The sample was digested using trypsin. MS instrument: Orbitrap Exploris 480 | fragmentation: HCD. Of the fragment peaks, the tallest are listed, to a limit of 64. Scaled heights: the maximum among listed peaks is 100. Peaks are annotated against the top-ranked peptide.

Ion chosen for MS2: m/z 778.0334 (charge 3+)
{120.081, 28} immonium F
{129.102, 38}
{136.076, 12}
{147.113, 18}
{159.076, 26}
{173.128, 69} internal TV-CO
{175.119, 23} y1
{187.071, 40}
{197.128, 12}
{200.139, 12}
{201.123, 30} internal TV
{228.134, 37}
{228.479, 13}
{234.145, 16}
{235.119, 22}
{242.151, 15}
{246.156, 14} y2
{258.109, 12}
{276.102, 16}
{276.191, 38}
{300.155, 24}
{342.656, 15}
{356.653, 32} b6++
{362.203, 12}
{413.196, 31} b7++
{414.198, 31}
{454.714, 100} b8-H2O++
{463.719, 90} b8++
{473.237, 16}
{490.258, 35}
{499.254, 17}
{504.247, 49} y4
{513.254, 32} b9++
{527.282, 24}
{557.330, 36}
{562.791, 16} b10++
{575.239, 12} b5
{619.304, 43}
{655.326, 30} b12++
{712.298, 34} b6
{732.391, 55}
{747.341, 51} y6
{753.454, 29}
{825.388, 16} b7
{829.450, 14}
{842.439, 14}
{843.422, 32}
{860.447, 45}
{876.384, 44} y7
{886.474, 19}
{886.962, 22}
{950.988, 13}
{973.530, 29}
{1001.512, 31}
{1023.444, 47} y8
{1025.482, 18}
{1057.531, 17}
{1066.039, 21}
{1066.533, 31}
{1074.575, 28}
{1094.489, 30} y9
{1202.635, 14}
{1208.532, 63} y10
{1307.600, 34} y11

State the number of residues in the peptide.
20 residues in total.

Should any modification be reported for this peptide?
None to report.

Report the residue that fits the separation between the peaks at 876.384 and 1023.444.
With a residue mass of 147.068, phenylalanine (F) matches the gap of 147.060.

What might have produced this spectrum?
1) DTRSDHLTVVNAFEGWEEAR: 0.99
Probable co-eluting peptide: DALNLAQM[Oxidation]QEQTLQLEQQSK (3+, m/z 778.05): y1 (147.113), b2 (187.071), y2 (234.145), b3 (300.155), y3 (362.203), b4 (414.198), y4 (490.258), b5 (527.282), y5 (619.304), y6 (732.391), y7 (860.447), y8 (973.530), y9 (1074.575), y10 (1202.635)